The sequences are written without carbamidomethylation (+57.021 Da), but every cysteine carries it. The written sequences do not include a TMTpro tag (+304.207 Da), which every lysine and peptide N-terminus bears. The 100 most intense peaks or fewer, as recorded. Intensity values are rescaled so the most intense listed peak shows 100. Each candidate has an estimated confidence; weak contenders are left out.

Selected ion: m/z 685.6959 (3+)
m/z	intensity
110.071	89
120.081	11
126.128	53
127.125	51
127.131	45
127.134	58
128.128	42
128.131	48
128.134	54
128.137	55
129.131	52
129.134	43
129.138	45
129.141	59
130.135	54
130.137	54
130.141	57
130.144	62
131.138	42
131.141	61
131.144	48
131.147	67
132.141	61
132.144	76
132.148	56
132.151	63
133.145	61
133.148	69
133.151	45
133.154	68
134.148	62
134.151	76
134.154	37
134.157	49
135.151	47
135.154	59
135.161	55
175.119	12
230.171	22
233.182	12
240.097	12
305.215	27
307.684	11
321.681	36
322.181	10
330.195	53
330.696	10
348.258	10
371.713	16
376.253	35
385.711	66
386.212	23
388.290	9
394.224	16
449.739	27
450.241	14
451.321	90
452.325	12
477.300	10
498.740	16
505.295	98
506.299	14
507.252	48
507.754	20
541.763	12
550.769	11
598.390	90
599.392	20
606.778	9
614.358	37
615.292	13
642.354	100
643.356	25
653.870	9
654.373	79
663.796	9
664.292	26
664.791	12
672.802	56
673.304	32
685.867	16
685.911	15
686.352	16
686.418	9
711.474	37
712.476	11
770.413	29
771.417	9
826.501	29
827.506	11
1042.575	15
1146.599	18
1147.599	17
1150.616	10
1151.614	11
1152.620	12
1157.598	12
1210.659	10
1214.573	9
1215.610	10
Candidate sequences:
- AEHQQDSEDLFK, almost certain
Theoretical neutral mass: 2054.0566 Da
Matched intensity: 89%
Protein: SUN domain-containing protein 2 (SUN2, Q9UH99)
Position in protein: 364-375
Precursor neutral mass: 2054.066 Da
Stretches of unproven order: none
Peak labels: 110.071 is imm H, 120.081 is imm F, 126.128 is reporter, 127.125 is reporter, 127.131 is reporter, 127.134 is reporter, 128.128 is reporter, 128.131 is reporter, 128.134 is reporter, 128.137 is reporter, 129.131 is reporter, 129.134 is reporter, 129.138 is reporter, 129.141 is reporter, 130.135 is reporter, 130.137 is reporter, 130.141 is reporter, 130.144 is reporter, 131.138 is reporter, 131.141 is reporter, 131.144 is reporter, 131.147 is reporter, 132.141 is reporter, 132.144 is reporter, 132.148 is reporter, 132.151 is reporter, 133.145 is reporter, 133.148 is reporter, 133.151 is reporter, 133.154 is reporter, 134.148 is reporter, 134.151 is reporter, 134.154 is reporter, 134.157 is reporter, 135.151 is reporter, 135.154 is reporter, 135.161 is reporter, 305.215 is whole tag, 321.681 is b3(2+), 322.181 is b3(2+) 13C, 348.258 is a1, 376.253 is b1, 385.711 is b4(2+), 386.212 is b4(2+) 13C, 449.739 is b5(2+), 450.241 is b5(2+) 13C, 451.321 is y1, 452.325 is y1 13C, 477.300 is a2, 498.740 is b6-NH3(2+), 505.295 is b2, 506.299 is b2 13C, 507.252 is b6(2+), 507.754 is b6(2+) 13C, 541.763 is b7-H2O(2+), 550.769 is b7(2+), 598.390 is y2, 599.392 is y2 13C, 606.778 is b8-NH3(2+), 614.358 is a3, 615.292 is b8(2+), 642.354 is b3, 643.356 is b3 13C, 663.796 is b9-H2O(2+), 664.292 is b9-NH3(2+), 664.791 is b9-NH3(2+) 13C, 672.802 is b9(2+), 673.304 is b9(2+) 13C, 711.474 is y3, 712.476 is y3 13C, 770.413 is b4, 771.417 is b4 13C, 826.501 is y4, 827.506 is y4 13C, 1042.575 is y6, 1157.598 is y7

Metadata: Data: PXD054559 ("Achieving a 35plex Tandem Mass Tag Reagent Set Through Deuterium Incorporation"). The sample derives from Homo sapiens. Recorded for this sample: material: cells. The protease here was trypsin. Peptide fragmentation: HCD.